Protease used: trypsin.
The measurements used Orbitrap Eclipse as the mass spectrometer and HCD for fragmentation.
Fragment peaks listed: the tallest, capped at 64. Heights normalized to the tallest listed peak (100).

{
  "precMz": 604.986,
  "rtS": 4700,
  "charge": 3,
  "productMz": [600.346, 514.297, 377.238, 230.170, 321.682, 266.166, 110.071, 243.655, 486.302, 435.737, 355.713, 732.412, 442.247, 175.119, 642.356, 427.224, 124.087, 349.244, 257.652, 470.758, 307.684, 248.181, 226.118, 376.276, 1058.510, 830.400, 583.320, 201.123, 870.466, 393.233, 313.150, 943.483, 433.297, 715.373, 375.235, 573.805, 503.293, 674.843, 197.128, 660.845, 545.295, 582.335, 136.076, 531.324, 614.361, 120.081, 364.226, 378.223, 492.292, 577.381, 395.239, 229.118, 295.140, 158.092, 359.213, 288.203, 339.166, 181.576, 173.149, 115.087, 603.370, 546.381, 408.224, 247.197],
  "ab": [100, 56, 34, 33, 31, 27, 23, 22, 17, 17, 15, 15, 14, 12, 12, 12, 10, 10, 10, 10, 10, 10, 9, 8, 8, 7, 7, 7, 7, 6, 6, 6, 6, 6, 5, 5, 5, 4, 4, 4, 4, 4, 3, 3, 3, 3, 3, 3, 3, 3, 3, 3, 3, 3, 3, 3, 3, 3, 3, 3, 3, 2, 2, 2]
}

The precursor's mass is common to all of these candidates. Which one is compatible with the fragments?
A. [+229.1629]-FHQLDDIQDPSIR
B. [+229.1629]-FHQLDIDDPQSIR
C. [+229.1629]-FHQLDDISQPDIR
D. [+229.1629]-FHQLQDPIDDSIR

Option B: [+229.1629]-FHQLDIDDPQSIR. A count of matched b and y ions gives 14 for A, 17 for B, 13 for C and 12 for D.

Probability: 0.99
Peak annotations:
y1 175.119
y2 288.203
y3 375.235
y4 503.293
y5 600.346
y6 715.373
y7 830.400
y8 943.483
y9 1058.510
b1 377.238
b2 514.297
b2++ 257.652
b3 642.356
b3++ 321.682
b4++ 378.223
b5 870.466
b5++ 435.737
y1-NH3 158.092
y5-H2O 582.335
y5-NH3 583.320
b5-NH3++ 427.224
a1 349.244
a2 486.302
a3 614.361
SI internal 201.123
PQ internal 226.118
LD internal 229.118
PQS-H2O internal 295.140
PQS internal 313.150
H immonium 110.071
F immonium 120.081
whole tag 230.170